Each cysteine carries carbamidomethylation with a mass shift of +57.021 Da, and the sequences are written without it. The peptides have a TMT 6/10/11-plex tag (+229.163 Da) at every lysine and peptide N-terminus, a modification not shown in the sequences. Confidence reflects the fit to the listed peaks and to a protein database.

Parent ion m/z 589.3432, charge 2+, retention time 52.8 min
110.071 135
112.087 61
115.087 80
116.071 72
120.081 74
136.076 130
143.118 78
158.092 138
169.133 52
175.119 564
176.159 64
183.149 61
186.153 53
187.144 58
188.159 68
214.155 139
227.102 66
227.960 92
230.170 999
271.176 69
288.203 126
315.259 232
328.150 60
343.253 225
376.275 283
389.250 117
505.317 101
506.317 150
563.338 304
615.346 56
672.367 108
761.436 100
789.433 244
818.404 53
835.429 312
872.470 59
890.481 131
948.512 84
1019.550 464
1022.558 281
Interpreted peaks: 230.17 tag ion; 175.12 y1+; 835.43 y7+; 563.34 b3+; 789.43 b5+; 315.26 a1+; 343.25 b1+; 506.32 b2+; 158.09 y1-NH3+; 890.48 b6+; 136.08 immonium Y; 288.20 y2+; 389.25 y3+; 672.37 y6+; 761.44 a5+; 271.18 y2-NH3+; 227.10 int(PE); 112.09 immonium R-NH3; 328.15 int(PET); 872.47 b6-H2O+; 615.35 y5+; 818.40 y7-NH3+
Best match: IYGPETIR, confident, 99%
PTMs: only the fixed ones
Elemental formula: C51[13C]4H89N12[15N]O15
Calculated monoisotopic mass: 1176.6706 Da
Precursor mass error: +1.1 ppm
Share of listed intensity explained: 66%
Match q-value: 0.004
Species: Drosophila melanogaster
Precursor neutral mass: 1176.672 Da
Order not fixed by the main ion series: P4-E5

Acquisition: The sample is from Drosophila melanogaster. Conditions of this sample: material: embryos; time: 18-24 h after egg laying; extract: anti-HA immunoprecipitation; mixed conditions: BRWD3-HA IP and Oregon-R control IP, 3 replicates each. Peptides were generated by digestion with trypsin. Instrument used: Orbitrap Fusion. Fragmentation used: HCD.